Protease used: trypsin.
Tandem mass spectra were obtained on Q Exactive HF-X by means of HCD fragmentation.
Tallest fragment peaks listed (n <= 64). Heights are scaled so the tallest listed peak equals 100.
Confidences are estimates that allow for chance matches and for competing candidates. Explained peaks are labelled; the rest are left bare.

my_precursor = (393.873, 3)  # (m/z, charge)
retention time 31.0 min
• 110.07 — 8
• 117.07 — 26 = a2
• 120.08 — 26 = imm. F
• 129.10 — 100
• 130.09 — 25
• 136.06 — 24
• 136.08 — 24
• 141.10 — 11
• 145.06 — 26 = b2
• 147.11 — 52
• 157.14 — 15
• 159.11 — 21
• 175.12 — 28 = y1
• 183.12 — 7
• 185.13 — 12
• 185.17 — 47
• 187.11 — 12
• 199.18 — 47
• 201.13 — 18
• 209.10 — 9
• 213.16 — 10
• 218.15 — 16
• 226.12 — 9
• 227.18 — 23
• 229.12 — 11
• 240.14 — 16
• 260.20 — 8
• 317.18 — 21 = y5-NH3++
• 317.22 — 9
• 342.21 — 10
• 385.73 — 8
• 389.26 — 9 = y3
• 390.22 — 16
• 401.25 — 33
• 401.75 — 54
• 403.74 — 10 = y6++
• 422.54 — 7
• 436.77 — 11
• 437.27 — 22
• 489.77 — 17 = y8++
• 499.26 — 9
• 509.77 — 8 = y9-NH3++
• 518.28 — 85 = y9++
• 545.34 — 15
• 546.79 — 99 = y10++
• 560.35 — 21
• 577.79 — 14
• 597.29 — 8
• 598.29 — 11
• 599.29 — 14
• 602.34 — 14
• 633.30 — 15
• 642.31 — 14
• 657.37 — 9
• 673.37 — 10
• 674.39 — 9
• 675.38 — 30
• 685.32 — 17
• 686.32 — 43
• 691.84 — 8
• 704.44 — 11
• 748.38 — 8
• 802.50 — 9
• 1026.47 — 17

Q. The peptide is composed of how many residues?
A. Residue count: 11.

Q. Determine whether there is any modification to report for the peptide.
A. No, none.

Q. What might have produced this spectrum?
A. SGGGDRNFTIR
Certainty: near certain